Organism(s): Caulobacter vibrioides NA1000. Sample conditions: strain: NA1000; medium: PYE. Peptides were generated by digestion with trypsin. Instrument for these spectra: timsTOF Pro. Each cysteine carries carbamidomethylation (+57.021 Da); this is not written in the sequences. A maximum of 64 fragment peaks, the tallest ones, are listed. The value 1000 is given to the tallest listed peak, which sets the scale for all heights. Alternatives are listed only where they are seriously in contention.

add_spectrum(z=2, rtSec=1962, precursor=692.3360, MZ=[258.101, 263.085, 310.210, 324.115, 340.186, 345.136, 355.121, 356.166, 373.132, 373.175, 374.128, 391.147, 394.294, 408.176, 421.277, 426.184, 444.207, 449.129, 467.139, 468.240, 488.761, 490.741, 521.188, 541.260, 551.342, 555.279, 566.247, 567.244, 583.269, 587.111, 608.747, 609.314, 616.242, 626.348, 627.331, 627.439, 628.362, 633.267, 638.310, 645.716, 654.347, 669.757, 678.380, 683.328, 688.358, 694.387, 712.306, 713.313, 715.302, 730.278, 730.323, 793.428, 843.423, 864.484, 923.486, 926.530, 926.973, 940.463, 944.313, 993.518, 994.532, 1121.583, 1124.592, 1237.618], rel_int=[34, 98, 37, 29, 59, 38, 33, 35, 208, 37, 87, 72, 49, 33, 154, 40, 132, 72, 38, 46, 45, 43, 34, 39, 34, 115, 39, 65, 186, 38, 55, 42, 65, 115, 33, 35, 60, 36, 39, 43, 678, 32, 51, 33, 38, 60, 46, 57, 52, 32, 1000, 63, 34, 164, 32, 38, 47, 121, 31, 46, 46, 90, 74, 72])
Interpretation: VASGEPLPLEQDE (confidence 99%)
Modified residues: none; Explained intensity: 64%; Source protein: Methylcrotonyl-CoA carboxylase biotin-containing subunit (CCNA_02250, A0A0H3C9X8); Residues: 320-332; Protein's organism: Caulobacter vibrioides; Residues the ladder does not order: V1-E5, D12-E13
Fragment assignments:
y2	263.085
y3	391.147
y5	633.267
y6	730.323
y7	843.423
y8	940.463
b5	444.207
b6	541.260
b7	654.347
b9	864.484
b10	993.518
b11	1121.583
y3-H2O	373.132
y5-NH3	616.242
y6-H2O	712.306
y6-NH3	713.313
a7	626.348
prec-H2O++	683.328
internal-EPL	340.186
internal-PLPL	421.277
internal-PLEQD	583.269
internal-PLPLEQ	678.380